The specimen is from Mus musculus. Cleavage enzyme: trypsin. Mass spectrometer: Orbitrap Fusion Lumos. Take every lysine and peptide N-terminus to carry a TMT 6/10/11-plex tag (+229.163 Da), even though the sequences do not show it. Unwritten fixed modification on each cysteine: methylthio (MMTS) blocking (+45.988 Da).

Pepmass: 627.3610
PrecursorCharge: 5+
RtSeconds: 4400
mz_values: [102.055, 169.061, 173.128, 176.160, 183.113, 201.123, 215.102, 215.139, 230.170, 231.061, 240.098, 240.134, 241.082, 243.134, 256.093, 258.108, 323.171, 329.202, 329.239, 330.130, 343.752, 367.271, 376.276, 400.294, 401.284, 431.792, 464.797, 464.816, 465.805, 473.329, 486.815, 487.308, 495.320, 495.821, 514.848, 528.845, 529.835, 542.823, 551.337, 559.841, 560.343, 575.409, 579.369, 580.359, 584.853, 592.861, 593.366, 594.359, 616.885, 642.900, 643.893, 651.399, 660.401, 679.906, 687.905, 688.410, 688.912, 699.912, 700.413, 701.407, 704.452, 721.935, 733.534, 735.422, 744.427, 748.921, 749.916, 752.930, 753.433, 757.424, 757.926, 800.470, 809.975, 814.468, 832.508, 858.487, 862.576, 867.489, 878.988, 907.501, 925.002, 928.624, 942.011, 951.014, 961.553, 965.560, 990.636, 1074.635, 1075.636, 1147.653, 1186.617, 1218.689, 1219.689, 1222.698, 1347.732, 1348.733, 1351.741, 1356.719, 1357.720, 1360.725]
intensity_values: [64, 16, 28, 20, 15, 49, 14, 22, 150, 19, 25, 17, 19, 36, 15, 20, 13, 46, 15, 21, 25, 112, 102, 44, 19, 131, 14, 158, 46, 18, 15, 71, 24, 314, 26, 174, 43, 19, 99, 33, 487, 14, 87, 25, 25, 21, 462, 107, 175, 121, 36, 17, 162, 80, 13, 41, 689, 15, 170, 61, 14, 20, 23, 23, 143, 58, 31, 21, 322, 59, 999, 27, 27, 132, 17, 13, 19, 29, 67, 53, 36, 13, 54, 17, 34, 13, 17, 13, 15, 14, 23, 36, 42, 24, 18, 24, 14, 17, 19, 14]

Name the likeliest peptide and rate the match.
VKLEQQ(deam)VDDLEGSLEQEKK, 0.95

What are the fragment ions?
102.055,imm E
173.128,int(SL-CO)
183.113,int(SL-H2O)
201.123,int(SL)
215.102,int(VD)
215.139,int(LE-CO)
230.170,intact tag
231.061,int(DD)
240.098,int(EQ-H2O)
243.134,int(LE)
258.108,int(EQ)
329.239,b1
330.130,int(VDD)
343.752,b2++
367.271,y2++
376.276,y1
400.294,b3++
431.792,y3++
464.816,b4++
486.815,y4-H2O++
487.308,y4-NH3++
495.821,y4++
528.845,b5++
551.337,y5-H2O++
560.343,y5++
584.853,b6-NH3++
593.366,b6++
616.885,y6++
642.900,b7++
651.399,y7-H2O++
660.401,y7++
679.906,y8-H2O++
688.912,y8++
700.413,b8++
733.534,y2
744.427,y9-H2O++
748.921,b9-H2O++
753.433,y9++
757.926,b9++
809.975,y10++
814.468,b10++
858.487,y11-H2O++
862.576,y3
867.489,y11++
878.988,b11++
907.501,b12++
925.002,y12++
928.624,b4
942.011,b13-H2O++
951.014,b13++
990.636,y4

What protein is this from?
Myosin-6 (Myh6, Q02566), residues 1027 to 1045 (shared; other genes: 1).

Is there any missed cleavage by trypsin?
2, on the C-terminal side of K2 and K18.

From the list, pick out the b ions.
b1, b2, b3, b4, b5, b6, b7, b8, b9, b10, b11, b12 and b13.